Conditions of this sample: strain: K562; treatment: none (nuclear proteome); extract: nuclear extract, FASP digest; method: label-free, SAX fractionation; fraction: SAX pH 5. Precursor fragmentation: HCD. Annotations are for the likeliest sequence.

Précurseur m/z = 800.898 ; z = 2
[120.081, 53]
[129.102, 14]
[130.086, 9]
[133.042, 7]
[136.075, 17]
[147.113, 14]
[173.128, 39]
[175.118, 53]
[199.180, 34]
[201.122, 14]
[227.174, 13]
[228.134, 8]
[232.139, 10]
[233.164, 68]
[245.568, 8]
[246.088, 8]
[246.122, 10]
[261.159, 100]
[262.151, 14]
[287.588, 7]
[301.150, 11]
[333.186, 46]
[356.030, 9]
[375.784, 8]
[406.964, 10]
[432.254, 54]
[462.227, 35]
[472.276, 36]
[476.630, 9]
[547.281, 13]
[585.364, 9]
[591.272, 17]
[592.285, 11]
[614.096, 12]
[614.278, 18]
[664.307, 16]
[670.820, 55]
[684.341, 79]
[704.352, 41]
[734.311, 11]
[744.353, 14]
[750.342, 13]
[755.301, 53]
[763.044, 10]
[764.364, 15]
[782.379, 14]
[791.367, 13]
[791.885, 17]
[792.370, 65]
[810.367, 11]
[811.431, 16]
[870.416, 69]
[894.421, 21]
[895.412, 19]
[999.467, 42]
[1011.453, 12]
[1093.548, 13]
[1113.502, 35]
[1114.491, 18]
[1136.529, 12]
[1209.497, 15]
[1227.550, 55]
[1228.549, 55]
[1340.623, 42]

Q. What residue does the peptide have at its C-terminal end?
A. Arginine, i.e. R.

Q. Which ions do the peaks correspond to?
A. 175.118 (y1) | 262.151 (y2) | 432.254 (y4) | 547.281 (y5) | 684.341 (y6) | 870.416 (y7) | 999.467 (y8) | 1113.502 (y9) | 1227.550 (y10) | 614.278 (y10(2+)) | 1340.623 (y11) | 670.820 (y11(2+)) | 744.353 (y12(2+)) | 261.159 (b2) | 233.164 (a2) | 791.885 (p-H2O(2+)) | 792.370 (p-NH3(2+)) | 228.134 (internal IN) | 120.081 (imm(F)) | 1228.549 (y10+i)

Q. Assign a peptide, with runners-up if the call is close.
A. IFINNEWHDAVSR (0.99)

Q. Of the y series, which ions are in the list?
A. y1, y2, y4, y5, y6, y7, y8, y9, y10, y11 and y12.

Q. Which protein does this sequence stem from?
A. Aldehyde dehydrogenase, mitochondrial (ALDH2, P05091), residues 39 to 51.

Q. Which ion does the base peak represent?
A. m/z 261.159 is identified as b2, representing the first 2 residues (IF), charge 1+.